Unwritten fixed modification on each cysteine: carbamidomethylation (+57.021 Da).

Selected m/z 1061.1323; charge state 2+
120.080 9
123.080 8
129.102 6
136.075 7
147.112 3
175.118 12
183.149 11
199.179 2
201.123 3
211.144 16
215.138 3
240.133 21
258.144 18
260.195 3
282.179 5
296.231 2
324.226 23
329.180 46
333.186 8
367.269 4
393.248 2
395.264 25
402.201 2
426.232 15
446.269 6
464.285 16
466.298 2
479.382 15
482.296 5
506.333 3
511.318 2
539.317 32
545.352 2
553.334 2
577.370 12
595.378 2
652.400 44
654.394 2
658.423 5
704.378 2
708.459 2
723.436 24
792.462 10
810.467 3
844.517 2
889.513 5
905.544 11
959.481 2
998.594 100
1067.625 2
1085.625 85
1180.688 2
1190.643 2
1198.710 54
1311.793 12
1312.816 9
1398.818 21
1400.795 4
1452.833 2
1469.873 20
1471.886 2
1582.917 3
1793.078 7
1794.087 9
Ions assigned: y1 175.118, y3 333.186, y4 446.269, y6 658.423, y8 844.517, y10 998.594, y11 1085.625, y12 1198.710, y13 1311.793, y14 1398.818, y15 1469.873, y18 1793.078, b2 258.144, b3 329.180, b4 426.232, b5 539.317, b6 652.400, b7 723.436, b8 810.467, y15-NH3 1452.833, b2-H2O 240.133, b8-H2O 792.462, b9-H2O 905.544, a5 511.318, internal-PL-CO 183.149, internal-SL 201.123, internal-PL 211.144, internal-LAP 282.179, internal-PLL 324.226, internal-LAPL 395.264, internal-PLLAS 482.296, internal-PGSVLV 553.334, internal-PLLASL 595.378, y18 iso1 1794.087
Match: [Carbamyl]-TLAPLLASLLSPGSVLVLSAR
Match confidence: near certain
Modified residues: carbamylation on the N-terminus
Theoretical neutral mass: 2120.2569 Da
Bond coverage: 15 of 20
Protein match: Sepiapterin reductase (SPR, P35270)
Organism: Homo sapiens

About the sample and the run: The sample originates from Homo sapiens. Recorded for this sample: run type: fraction series; strain: HEK293; material: cells; dose: 1 mg peptide; fraction: 02. Enzymatic digestion was performed using trypsin. Precursors were fragmented using HCD.